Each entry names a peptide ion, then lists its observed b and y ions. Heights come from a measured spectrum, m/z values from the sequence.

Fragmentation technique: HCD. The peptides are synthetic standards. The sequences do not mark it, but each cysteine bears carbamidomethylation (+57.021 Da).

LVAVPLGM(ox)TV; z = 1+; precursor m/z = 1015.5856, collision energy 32
213.160 ... 13 b2
219.134 ... 4 y2
284.197 ... 31 b3
366.169 ... 4 y3
383.265 ... 4 b4
423.191 ... 3 y4
480.318 ... 2 b5
536.275 ... 3 y5
633.328 ... 100 y6
732.396 ... 7 y7

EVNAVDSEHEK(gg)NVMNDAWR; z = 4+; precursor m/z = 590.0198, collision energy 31
175.119 ... 10 y1
229.118 ... 15 b2
331.156 ... 2 y5^2+
343.161 ... 4 b3
361.198 ... 9 y2
414.198 ... 3 b4
432.235 ... 30 y3
547.262 ... 24 y4
577.262 ... 7 y13^3+
615.604 ... 12 y14^3+
648.627 ... 13 y15^3+
661.305 ... 100 y5
672.306 ... 9 y16^3+
688.822 ... 5 y10^2+
710.320 ... 3 y17^3+
757.352 ... 13 y11^2+
792.346 ... 64 y6
821.873 ... 4 y12^2+
865.389 ... 17 y13^2+
891.414 ... 12 y7
922.903 ... 62 y14^2+
972.437 ... 32 y15^2+
1005.457 ... 9 y8
1007.955 ... 5 y16^2+

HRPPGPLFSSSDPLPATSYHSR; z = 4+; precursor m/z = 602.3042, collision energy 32
175.119 ... 4 y1
281.640 ... 1 y4^2+
294.167 ... 11 b2
321.677 ... 2 b6^2+
375.680 ... 2 y6^2+
378.219 ... 5 b7^2+
399.210 ... 3 y3
411.199 ... 2 y7^2+
451.753 ... 7 b8^2+
459.230 ... 2 b13^3+
459.725 ... 33 y8^2+
495.269 ... 7 b9^2+
538.785 ... 4 b10^2+
545.294 ... 3 b5
562.273 ... 5 y4
564.793 ... 2 y10^2+
582.301 ... 7 b11^2+
622.307 ... 2 y11^2+
639.815 ... 100 b12^2+
640.315 ... 51 y18^3+
649.305 ... 8 y5
688.341 ... 24 b13^2+
744.883 ... 17 b14^2+
750.353 ... 17 y6
752.855 ... 2 y14^2+
755.431 ... 5 b7
821.390 ... 13 y7
918.443 ... 72 y8
989.532 ... 1 b9
1031.527 ... 2 y9
1128.580 ... 1 y10
1278.623 ... 4 b12

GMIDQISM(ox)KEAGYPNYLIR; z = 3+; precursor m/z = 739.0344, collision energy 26
175.119 ... 6 y1
189.069 ... 6 b2
302.153 ... 2 b3
388.227 ... 32 y6^2+
417.180 ... 2 b4
469.758 ... 7 y7^2+
545.239 ... 5 b5
564.350 ... 5 y4
575.268 ... 14 b10^2+
610.786 ... 9 b11^2+
639.297 ... 9 b12^2+
658.323 ... 6 b6
678.393 ... 6 y5
720.828 ... 2 b13^2+
775.446 ... 100 y6
779.390 ... 12 y13^2+
835.932 ... 10 y14^2+
899.961 ... 5 y15^2+
938.509 ... 9 y7
957.475 ... 20 y16^2+
995.531 ... 36 y8
1014.017 ... 10 y17^2+
1066.568 ... 14 y9
1277.586 ... 13 b12
1440.650 ... 3 b13

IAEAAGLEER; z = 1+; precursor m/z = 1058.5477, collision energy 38
175.119 ... 100 y1
185.128 ... 49 b2
304.162 ... 77 y2
314.171 ... 51 b3
385.208 ... 21 b4
433.204 ... 9 y3
456.245 ... 4 b5
513.267 ... 23 b6
546.288 ... 7 y4
603.310 ... 12 y5
626.351 ... 4 b7
674.347 ... 10 y6
745.384 ... 43 y7
755.393 ... 2 b8
874.427 ... 3 y8
884.436 ... 3 b9
945.464 ... 5 y9

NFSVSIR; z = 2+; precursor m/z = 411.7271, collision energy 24
175.119 ... 4 y1
262.119 ... 18 b2
288.203 ... 2 y2
349.151 ... 3 b3
354.706 ... 3 y6^2+
375.235 ... 21 y3
474.303 ... 23 y4
561.336 ... 100 y5
708.404 ... 5 y6

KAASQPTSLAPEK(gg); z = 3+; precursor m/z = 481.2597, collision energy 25
131.081 ... 3 y1^2+
243.637 ... 1 b5^2+
244.129 ... 17 y3^2+
261.156 ... 20 y1
271.176 ... 2 b3
279.648 ... 5 y4^2+
342.687 ... 12 b7^2+
386.203 ... 3 b8^2+
390.198 ... 6 y2
430.230 ... 3 y7^2+
442.745 ... 5 b9^2+
478.264 ... 5 b10^2+
478.756 ... 7 y8^2+
486.267 ... 22 b5
487.251 ... 100 y3
558.288 ... 25 y4
671.372 ... 5 y5
684.367 ... 4 b7
758.404 ... 15 y6
771.400 ... 18 b8
859.452 ... 2 y7
884.484 ... 17 b9
955.521 ... 12 b10
956.505 ... 7 y8

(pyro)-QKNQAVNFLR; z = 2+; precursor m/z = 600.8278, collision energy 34
175.119 ... 34 y1
240.134 ... 58 b2
288.203 ... 19 y2
354.177 ... 27 b3
435.271 ... 26 y3
482.236 ... 17 b4
545.312 ... 3 y9^2+
549.314 ... 90 y4
553.273 ... 10 b5
648.383 ... 84 y5
652.341 ... 5 b6
719.420 ... 100 y6
766.384 ... 2 b7
847.478 ... 49 y7
913.453 ... 1 b8
961.521 ... 36 y8

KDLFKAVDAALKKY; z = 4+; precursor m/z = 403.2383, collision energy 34
182.081 ... 27 y1
244.129 ... 23 b2
310.176 ... 100 y2
311.700 ... 23 y5^2+
347.218 ... 38 y6^2+
352.211 ... 4 b6^2+
357.213 ... 19 b3
401.745 ... 4 b7^2+
404.732 ... 31 y7^2+
438.271 ... 62 y3
454.266 ... 23 y8^2+
459.258 ... 31 b8^2+
489.785 ... 23 y9^2+
494.617 ... 4 y13^3+
504.282 ... 23 b4
551.355 ... 31 y4
553.832 ... 12 y10^2+
622.392 ... 23 y5
632.377 ... 8 b5
693.429 ... 15 y6
703.414 ... 8 b6
808.456 ... 27 y7
978.562 ... 4 y9

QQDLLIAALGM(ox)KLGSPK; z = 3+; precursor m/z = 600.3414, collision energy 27
244.166 ... 10 y2
257.124 ... 7 b2
388.219 ... 5 y4
417.231 ... 5 y8^2+
473.773 ... 10 y9^2+
501.303 ... 5 y5
509.292 ... 20 y10^2+
544.810 ... 63 y11^2+
601.352 ... 100 y12^2+
629.398 ... 2 y6
657.894 ... 85 y13^2+
714.436 ... 15 y14^2+
771.950 ... 51 y15^2+
776.433 ... 2 y7
833.455 ... 17 y8
835.979 ... 5 y16^2+
946.539 ... 7 y9
1017.576 ... 5 y10
1088.613 ... 5 y11